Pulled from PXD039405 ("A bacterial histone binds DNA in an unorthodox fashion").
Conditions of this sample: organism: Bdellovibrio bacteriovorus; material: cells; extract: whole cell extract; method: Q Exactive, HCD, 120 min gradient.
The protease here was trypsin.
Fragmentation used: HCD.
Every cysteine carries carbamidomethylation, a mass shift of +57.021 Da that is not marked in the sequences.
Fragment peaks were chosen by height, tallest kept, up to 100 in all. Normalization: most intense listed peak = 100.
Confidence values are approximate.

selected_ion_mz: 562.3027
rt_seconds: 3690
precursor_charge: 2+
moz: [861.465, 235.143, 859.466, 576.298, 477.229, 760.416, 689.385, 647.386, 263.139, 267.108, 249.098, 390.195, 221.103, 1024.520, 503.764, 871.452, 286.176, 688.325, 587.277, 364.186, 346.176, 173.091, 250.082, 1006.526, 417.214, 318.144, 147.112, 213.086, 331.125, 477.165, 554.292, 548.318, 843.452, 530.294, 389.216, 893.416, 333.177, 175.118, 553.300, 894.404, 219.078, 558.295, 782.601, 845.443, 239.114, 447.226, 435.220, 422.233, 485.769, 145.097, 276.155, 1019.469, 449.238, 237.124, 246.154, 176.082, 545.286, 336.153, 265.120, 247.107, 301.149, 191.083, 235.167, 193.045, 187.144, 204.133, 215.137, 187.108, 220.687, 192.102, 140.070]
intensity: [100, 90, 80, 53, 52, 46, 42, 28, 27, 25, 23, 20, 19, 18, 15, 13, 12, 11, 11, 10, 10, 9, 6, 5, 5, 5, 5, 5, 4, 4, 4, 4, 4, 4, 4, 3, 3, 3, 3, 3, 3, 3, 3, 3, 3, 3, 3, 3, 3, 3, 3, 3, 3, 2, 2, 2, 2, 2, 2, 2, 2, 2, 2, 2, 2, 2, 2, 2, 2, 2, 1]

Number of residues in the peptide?
11 amino acid residues.

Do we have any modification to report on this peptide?
No, none to report.

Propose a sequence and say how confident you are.
VYTAIVSGGEK [secure, 99%]

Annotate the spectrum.
145.097 is internal TA-CO, 147.112 is y1, 173.091 is internal TA, 187.108 is internal VS, 235.143 is a2, 237.124 is internal YT-CO, 247.107 is internal YT-H2O, 263.139 is b2, 265.120 is internal YT, 276.155 is y2, 286.176 is internal TAI, 301.149 is internal VSGG, 318.144 is internal YTA-H2O, 331.125 is internal SGGE, 333.177 is y3, 336.153 is internal YTA, 346.176 is b3-H2O, 364.186 is b3, 390.195 is y4, 417.214 is b4-H2O, 422.233 is y9-H2O 2+, 435.220 is b4, 449.238 is internal YTAI, 477.229 is y5, 503.764 is y10-H2O 2+, 530.294 is b5-H2O, 548.318 is b5, 553.300 is parent-H2O 2+, 558.295 is y6-H2O, 576.298 is y6, 647.386 is b6, 689.385 is y7, 760.416 is y8, 843.452 is y9-H2O, 861.465 is y9, 1006.526 is y10-H2O, 1024.520 is y10

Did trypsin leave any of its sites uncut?
No missed sites.

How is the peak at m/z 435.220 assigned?
The peak at m/z 435.220 is b4: the first 4 residues (VYTA), charge 1+.

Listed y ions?
y1, y2, y3, y4, y5, y6, y7, y8, y9 and y10.

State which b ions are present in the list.
b2, b3, b4, b5 and b6.